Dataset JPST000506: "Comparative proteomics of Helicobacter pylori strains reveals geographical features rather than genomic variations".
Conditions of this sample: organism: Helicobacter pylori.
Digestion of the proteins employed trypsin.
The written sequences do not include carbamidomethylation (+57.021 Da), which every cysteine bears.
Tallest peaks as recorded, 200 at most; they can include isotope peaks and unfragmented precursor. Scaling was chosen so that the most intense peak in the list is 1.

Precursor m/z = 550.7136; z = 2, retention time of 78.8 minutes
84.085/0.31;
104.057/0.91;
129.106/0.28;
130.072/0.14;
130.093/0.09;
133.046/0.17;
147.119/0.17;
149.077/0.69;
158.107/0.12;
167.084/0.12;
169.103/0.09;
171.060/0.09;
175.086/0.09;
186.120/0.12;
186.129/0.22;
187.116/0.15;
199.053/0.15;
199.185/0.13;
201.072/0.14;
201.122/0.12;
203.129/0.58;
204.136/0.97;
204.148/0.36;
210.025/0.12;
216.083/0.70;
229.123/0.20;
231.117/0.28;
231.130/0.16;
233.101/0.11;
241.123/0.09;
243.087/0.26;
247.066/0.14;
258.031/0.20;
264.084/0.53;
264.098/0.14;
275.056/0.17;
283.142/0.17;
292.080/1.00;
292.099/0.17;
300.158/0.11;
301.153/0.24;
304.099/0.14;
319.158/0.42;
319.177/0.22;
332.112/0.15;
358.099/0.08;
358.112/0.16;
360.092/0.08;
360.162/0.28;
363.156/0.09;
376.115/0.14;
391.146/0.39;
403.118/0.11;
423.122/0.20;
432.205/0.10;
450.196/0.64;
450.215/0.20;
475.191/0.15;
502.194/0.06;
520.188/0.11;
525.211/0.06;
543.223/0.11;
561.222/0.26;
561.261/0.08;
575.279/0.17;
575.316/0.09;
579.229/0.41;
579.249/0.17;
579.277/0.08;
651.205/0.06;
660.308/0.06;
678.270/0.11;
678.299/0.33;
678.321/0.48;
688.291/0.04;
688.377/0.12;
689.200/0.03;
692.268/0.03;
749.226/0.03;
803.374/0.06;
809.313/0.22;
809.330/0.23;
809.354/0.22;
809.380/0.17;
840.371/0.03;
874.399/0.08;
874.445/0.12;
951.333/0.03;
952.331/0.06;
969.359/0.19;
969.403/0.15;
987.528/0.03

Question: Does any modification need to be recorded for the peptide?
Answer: No, there is none to report.

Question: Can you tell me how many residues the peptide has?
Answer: 9 amino acid residues.

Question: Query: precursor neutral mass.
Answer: In daltons, 1099.413, from (m/z − 1.00728) × 2.

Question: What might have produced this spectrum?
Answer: MCMVEMDGK
Assignment confidence: secure, 99%

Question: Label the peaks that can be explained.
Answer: 204.136 y2, 264.084 a2, 292.080 b2, 301.153 y3-H2O, 304.099 internal-MDG, 319.158 y3, 360.162 internal-MVE, 391.146 internal-CMV, 423.122 b3, 450.196 y4, 475.191 internal-VEMD, 579.249 y5, 660.308 y6-H2O, 678.321 y6, 809.354 y7, 969.403 y8

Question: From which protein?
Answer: NADH-quinone oxidoreductase subunit G (EGM89_05315, A0AB74KLD8, Helicobacter pylori), residues 47 to 55 (other genes whose proteins hold it: 38).

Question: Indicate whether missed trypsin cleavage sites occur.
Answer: Count: 0.